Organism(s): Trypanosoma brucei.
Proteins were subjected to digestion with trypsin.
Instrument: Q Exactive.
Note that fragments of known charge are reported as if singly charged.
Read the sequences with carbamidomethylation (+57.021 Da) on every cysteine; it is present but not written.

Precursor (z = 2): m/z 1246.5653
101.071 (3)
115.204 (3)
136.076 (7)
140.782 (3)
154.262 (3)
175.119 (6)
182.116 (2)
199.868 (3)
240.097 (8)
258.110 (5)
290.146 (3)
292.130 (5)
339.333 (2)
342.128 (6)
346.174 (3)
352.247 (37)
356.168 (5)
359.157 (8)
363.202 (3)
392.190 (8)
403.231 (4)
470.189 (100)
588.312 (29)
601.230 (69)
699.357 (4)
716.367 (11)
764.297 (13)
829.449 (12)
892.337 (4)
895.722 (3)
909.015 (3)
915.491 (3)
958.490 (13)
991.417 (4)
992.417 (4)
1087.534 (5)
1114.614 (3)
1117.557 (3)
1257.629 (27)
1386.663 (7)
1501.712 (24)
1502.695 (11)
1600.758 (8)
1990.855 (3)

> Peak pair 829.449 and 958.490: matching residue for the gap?
The spacing of 129.041 matches glutamate (E), whose residue mass is 129.043.

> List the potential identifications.
- (-17.03)-QTEQMYQVDEGLEELQGQLDR (confidence 99%)

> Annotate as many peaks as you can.
101.071,imm. Q
136.076,imm. Y
175.119,y(1)
240.097,int(EQ-H2O)
258.110,int(EQ)
290.146,y(2)
292.130,int(YQ)
342.128,b(3)
359.157,int(TEQ)
403.231,y(3)
470.189,b(4)
588.312,y(5)
601.230,b(5)
716.367,y(6)
764.297,b(6)
829.449,y(7)
892.337,b(7)
958.490,y(8)
991.417,b(8)
992.417,b(8) 13C
1087.534,y(9)
1257.629,y(11)
1386.663,y(12)
1501.712,y(13)
1600.758,y(14)

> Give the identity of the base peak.
The signal at m/z 470.189 is annotated b(4): the first 4 residues (QTEQ), charge 1+.

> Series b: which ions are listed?
b3, b4, b5, b6, b7 and b8.

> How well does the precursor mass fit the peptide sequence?
theoretical_mz=1246.5659; error=-0.5 ppm.